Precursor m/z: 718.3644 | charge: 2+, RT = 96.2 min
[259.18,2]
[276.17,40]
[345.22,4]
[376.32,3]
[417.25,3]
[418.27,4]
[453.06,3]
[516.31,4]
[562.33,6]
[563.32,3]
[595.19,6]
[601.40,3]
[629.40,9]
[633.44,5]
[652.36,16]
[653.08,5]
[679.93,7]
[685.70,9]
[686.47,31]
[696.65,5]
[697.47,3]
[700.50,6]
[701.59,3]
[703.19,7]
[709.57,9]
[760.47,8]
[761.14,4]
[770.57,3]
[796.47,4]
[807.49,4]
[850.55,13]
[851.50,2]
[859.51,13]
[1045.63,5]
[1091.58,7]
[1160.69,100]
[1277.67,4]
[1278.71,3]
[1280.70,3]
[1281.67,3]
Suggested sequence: [TMT6plex]-DGNIMVWDTR, 99%
Chemical formula: C59[13C]4H99N16[15N]O19S
Monoisotopic mass: 1434.7128 Da
Precursor mass error: +1.0 ppm
Intensity explained: 56%
Measured neutral mass: 1434.714 Da
Fragment annotation: 276.17 [y2], 807.49 [y6], 1091.58 [y9], 345.22 [b1], 516.31 [b3], 629.40 [b4], 760.47 [b5], 859.51 [b6], 1045.63 [b7], 1160.69 [b8], 259.18 [y2-NH3], 601.40 [a4], 709.57 [prec-H2O²⁺]

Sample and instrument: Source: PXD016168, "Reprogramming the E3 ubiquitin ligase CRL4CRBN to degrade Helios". The origin of the sample is Homo sapiens. Conditions of this sample: run type: fraction series; strain: Jurkat; material: cells; health: T-cell acute lymphoblastic leukemia cell line; time: 4 hours; tmt channels: vehicle (DMSO) x3, ALV1 1 µM, ALV2 1 µM; fraction: 14. Proteolysis: trypsin. How were the spectra acquired? On Orbitrap Fusion Lumos, using CID. Low-resolution MS/MS; allow 0.5 m/z on fragment masses.